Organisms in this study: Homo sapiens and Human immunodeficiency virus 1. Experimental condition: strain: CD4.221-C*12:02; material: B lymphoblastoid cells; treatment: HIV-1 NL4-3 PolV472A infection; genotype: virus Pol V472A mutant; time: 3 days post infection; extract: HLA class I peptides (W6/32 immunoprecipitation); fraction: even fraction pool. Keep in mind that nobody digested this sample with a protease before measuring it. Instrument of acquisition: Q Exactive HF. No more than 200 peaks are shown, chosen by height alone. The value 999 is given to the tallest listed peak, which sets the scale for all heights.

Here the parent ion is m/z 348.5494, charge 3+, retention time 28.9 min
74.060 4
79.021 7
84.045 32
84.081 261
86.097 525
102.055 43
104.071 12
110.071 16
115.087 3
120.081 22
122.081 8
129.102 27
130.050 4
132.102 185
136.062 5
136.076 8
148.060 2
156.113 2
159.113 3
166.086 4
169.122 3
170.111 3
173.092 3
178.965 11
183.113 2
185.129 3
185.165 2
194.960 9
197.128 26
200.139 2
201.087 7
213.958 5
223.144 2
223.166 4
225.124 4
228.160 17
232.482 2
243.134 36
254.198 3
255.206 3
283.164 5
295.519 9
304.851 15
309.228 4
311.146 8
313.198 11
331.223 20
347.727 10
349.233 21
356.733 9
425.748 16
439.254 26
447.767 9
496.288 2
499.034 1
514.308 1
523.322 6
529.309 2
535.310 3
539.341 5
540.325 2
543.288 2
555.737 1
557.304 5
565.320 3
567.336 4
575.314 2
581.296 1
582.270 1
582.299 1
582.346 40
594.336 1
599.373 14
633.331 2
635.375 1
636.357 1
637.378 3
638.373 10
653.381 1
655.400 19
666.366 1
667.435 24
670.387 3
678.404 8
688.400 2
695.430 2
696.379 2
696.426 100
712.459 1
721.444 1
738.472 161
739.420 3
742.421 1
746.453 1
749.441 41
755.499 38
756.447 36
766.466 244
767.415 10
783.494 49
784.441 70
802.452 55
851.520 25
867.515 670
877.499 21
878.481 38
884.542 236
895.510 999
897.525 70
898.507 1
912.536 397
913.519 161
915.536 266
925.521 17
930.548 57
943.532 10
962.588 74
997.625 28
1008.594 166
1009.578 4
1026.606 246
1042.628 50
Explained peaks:
84.045	imm. E-H2O
84.081	imm. K-NH3
86.097	imm. L/I
102.055	imm. E
132.102	y1+
170.111	b3-NH3++
173.092	AE-CO internal
183.113	b2-NH3+
185.129	LA internal
200.139	b2+
201.087	AE internal
243.134	y2-H2O+
356.733	b6++
447.767	b8-H2O++
582.346	b5-NH3+
599.373	b5+
670.387	y6-H2O+
688.400	y6+
695.430	b6-NH3+
712.459	b6+
755.499	a7+
766.466	b7-NH3+
783.494	b7+
884.542	a8+
895.510	b8-NH3+
897.525	y8-H2O+
898.507	y8-NH3+
912.536	b8+
915.536	y8+
Peptide call: KARSRLAEL [almost certain, 99%]
Mods: none
Formula: C44H82N16O13
Error: +1.6 ppm
Explained intensity: 58%
Bond coverage: 7 of 8
From protein: Dihydropyrimidinase-related protein 2 (DPYSL2, Q16555)
Location: 483-491
Neutral mass: 1042.626 Da
Residues the ladder does not order: S4-R5